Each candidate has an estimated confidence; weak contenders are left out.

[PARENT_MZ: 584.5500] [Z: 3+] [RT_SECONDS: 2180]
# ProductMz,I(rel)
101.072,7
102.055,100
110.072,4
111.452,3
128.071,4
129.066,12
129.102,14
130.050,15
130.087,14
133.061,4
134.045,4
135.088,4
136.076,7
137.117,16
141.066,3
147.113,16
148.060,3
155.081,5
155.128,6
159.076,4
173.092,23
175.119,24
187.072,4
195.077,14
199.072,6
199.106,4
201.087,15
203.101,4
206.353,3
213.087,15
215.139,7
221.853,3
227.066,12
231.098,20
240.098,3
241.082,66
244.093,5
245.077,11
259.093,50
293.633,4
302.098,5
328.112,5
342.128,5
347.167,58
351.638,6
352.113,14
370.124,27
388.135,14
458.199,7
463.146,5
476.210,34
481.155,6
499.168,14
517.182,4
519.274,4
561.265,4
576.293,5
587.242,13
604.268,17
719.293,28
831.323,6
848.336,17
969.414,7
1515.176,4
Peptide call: EEEEEEEEDQEGDR
P(correct): 0.99
Modifications: none; Elemental formula: C66H98N18O38; Calculated mass: 1750.6289 Da; Bonds covered: 9 of 13; Species: Homo sapiens; Observed mass: 1750.628 Da
Fragment annotation: 101.07 = Q immonium | 102.06 = a1 | 159.08 = int EG-CO | 175.12 = y1 | 187.07 = int EG | 227.07 = int ED-H2O | 231.10 = a2 | 241.08 = b2-H2O | 244.09 = int DQ | 245.08 = int ED | 259.09 = b2 | 293.63 = y5-H2O 2+ | 302.10 = int EGD | 347.17 = y3 | 351.64 = y6-NH3 2+ | 370.12 = b3-H2O | 388.14 = b3 | 458.20 = y4-H2O | 476.21 = y4 | 499.17 = b4-H2O | 517.18 = b4 | 587.24 = y5-NH3 | 604.27 = y5 | 719.29 = y6 | 848.34 = y7

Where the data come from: The sample analysed here came from Homo sapiens. The proteins underwent trypsin digestion. Which fragmentation method? HCD.